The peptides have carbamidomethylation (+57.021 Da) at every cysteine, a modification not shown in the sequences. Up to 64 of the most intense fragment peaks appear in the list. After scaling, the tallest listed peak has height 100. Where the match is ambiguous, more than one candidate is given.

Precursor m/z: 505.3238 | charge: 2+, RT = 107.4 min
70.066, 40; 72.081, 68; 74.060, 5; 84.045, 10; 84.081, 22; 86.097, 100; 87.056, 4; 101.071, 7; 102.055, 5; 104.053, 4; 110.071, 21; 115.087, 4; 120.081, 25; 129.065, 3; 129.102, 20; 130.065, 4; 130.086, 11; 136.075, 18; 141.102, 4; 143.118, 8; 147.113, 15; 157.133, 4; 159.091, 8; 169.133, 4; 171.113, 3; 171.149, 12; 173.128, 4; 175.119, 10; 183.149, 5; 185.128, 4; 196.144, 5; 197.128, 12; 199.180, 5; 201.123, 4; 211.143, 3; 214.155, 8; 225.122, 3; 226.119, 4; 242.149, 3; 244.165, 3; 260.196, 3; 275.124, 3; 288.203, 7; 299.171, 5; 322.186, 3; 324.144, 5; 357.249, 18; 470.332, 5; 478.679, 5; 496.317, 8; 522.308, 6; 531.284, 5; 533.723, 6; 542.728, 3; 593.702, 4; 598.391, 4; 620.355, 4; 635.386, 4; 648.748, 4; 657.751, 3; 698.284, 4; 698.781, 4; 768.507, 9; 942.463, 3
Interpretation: QLGLQLPLK (prob. 0.99)
Molecular formula: C47H84N12O12 | Bond coverage: 7 of 8 | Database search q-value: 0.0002 | Source protein: Hepatocyte growth factor receptor (Met, P16056) | Protein's organism: Mus musculus | Measured neutral mass: 1008.633 Da
Assigned peaks: Imm-P 70.07, Imm-Q-NH3 84.05, Imm-K-NH3 84.08, Imm-L/I 86.10, a1 101.07, y1-H2O 129.10, y1-NH3 130.09, y1 147.11, a2 214.16, b2-NH3 225.12, b2 242.15, y2 260.20, b3 299.17, y3 357.25, y4 470.33, p-H2O 2+ 496.32, b5-H2O 522.31, y5 598.39, b6-H2O 635.39

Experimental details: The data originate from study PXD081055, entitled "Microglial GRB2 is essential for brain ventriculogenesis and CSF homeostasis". Source organism: Mus musculus. The sample: material: whole brain; genotype: microglia-specific Grb2 knockout (Cx3cr1-Cre Grb2 fl/fl); health: hydrocephalus. Peptides were generated by digestion with trypsin. The instrument was Q Exactive Plus, and the fragmentation method was HCD.